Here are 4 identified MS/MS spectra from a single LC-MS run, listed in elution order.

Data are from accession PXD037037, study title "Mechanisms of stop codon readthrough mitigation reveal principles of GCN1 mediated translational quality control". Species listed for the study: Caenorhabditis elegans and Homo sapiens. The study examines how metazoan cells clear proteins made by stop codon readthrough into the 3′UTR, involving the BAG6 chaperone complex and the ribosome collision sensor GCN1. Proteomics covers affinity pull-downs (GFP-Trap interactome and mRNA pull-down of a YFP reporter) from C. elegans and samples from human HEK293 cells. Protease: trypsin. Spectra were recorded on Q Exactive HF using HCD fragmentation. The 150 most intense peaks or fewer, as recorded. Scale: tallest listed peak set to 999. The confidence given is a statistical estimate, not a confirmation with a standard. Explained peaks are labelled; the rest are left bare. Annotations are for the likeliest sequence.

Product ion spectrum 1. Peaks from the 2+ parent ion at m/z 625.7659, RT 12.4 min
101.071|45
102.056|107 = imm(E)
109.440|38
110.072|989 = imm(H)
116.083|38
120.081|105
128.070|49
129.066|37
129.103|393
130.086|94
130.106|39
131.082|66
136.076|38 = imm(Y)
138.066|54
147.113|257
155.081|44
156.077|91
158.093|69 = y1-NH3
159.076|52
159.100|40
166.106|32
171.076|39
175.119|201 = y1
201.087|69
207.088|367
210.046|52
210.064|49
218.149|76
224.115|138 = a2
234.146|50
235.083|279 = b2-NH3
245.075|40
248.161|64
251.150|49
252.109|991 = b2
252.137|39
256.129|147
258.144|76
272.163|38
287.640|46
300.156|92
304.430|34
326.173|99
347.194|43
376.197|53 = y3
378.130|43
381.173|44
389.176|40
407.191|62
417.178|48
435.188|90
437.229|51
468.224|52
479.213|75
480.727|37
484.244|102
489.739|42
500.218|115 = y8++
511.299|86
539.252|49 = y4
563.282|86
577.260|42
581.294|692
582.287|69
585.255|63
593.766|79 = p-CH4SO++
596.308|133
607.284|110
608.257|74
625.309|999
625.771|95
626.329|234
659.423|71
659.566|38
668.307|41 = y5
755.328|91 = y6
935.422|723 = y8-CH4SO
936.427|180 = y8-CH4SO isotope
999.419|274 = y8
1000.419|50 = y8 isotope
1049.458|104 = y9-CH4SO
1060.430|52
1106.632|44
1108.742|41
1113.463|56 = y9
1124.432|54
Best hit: HNPM(+15.99)SEYNSR
Est. probability: 99%
Competing matches: n/a
Modified residues: oxidation on M4
Calculated monoisotopic mass: 1249.5146 Da
Precursor error: +2.1 ppm
Explained intensity: 41%
Precursor neutral mass: 1249.517 Da

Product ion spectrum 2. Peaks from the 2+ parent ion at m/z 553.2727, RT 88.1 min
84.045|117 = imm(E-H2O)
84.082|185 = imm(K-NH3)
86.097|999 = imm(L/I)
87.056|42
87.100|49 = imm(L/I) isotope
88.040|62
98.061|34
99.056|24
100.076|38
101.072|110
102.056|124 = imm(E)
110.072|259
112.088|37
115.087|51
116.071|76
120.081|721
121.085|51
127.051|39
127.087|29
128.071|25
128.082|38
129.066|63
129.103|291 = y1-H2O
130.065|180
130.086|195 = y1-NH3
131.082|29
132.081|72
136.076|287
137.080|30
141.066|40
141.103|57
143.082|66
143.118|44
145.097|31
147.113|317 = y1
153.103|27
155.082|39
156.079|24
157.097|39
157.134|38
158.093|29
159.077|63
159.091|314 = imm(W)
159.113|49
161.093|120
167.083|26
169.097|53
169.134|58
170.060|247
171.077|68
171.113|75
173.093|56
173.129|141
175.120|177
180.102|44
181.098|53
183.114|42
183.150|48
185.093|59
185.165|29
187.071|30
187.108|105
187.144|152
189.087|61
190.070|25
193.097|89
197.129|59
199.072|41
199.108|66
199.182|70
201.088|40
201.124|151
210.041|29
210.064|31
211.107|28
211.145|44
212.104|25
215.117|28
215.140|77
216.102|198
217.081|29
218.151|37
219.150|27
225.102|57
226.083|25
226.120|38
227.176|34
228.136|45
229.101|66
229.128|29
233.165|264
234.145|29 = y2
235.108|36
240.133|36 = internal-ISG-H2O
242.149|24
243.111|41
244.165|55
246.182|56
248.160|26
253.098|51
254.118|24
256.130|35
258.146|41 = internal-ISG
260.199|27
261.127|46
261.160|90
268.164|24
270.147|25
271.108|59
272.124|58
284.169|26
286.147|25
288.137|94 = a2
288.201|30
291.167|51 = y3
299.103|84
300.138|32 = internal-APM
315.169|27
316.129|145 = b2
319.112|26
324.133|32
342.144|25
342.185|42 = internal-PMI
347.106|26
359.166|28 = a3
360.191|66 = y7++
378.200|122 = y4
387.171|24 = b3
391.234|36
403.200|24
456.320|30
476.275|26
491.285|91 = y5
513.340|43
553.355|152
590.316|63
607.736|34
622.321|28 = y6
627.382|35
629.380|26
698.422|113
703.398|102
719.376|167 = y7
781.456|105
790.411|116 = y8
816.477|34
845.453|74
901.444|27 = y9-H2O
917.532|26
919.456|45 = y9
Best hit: WEAPMISGSK
Est. probability: 99%
Competing matches: n/a
Modified residues: none
Calculated monoisotopic mass: 1104.5274 Da
Precursor error: +3.1 ppm
Explained intensity: 32%
Precursor neutral mass: 1104.531 Da

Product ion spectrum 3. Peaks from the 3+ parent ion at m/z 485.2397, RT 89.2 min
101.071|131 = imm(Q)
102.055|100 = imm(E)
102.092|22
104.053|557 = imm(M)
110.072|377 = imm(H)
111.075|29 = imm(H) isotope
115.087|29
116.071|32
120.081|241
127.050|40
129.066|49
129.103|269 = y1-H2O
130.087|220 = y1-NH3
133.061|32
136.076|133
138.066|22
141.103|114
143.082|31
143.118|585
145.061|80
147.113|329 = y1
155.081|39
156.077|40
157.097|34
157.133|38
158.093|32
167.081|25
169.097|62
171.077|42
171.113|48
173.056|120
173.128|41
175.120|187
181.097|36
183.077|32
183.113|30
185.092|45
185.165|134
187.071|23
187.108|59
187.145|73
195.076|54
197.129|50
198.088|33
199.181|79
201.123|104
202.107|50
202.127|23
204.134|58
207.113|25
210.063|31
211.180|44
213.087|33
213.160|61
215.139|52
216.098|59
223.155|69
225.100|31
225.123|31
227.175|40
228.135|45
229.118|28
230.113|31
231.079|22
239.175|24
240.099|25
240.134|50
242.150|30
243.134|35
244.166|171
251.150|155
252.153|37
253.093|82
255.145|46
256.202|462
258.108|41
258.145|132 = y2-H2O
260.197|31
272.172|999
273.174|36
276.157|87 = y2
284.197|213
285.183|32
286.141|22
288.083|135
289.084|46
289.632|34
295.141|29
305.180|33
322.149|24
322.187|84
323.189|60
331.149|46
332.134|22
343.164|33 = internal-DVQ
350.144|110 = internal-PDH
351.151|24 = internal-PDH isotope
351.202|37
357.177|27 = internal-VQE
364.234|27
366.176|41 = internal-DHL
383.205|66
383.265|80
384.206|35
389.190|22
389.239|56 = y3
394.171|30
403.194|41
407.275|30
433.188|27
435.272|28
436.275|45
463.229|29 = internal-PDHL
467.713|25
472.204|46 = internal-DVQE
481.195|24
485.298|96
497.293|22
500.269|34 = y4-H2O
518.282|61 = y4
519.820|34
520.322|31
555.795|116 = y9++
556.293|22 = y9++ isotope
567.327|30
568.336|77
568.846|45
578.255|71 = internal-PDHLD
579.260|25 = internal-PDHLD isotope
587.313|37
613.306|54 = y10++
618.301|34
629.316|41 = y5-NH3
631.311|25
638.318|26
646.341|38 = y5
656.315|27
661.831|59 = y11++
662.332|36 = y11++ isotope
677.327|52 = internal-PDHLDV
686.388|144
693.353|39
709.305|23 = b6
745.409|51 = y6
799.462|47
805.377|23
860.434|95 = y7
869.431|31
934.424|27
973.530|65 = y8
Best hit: MPDHLDVQELEK
Est. probability: 99%
Competing matches: n/a
Modified residues: none
Calculated monoisotopic mass: 1452.6919 Da
Precursor error: +3.7 ppm
Explained intensity: 30%
Precursor neutral mass: 1452.697 Da

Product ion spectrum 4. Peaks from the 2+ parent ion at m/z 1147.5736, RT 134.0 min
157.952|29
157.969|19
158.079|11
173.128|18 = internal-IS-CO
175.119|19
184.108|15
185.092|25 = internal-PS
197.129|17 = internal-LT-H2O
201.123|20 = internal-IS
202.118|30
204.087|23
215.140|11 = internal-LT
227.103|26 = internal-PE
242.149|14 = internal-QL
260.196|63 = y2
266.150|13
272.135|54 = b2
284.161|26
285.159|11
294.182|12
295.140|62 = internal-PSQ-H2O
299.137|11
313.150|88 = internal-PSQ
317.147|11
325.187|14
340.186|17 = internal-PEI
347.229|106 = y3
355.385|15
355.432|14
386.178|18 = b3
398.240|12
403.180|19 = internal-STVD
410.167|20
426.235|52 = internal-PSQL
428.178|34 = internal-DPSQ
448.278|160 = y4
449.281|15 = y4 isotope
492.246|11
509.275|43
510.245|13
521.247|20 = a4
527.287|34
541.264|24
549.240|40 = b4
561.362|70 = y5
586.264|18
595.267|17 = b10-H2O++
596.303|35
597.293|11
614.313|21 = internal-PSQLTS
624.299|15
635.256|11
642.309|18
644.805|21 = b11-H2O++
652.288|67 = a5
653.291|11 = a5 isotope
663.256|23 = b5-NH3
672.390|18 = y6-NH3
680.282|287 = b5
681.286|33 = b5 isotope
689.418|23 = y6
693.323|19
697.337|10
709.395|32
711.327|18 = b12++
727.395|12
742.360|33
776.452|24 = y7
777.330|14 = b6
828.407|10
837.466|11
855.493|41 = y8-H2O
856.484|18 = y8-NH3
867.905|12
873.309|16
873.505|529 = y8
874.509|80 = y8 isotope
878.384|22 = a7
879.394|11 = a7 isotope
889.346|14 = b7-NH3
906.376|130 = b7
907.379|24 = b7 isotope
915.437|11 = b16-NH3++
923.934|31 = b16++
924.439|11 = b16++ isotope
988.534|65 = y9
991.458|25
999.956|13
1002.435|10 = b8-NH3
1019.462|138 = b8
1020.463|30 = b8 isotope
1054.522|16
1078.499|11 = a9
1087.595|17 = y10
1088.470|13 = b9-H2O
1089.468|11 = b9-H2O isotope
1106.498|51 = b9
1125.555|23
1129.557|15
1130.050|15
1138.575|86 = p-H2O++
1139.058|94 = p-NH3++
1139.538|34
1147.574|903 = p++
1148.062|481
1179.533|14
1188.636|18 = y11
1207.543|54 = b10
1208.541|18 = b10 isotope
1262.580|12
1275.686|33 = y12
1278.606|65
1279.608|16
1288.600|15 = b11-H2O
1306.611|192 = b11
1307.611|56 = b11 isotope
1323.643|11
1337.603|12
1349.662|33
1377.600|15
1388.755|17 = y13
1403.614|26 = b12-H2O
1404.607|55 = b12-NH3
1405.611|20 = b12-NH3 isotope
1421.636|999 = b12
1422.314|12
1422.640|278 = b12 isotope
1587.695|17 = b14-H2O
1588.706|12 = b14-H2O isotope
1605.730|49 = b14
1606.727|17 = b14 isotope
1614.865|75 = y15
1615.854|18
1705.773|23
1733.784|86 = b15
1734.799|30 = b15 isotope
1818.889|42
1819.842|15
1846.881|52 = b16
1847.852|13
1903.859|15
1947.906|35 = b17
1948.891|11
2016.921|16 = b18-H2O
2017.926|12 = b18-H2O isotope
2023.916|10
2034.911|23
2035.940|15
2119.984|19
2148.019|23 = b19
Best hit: RDNYMPEISTVDPSQLTSIK
Est. probability: 99%
Competing matches: n/a
Modified residues: none
Calculated monoisotopic mass: 2293.1260 Da
Precursor error: +2.9 ppm
Explained intensity: 78%
Precursor neutral mass: 2293.133 Da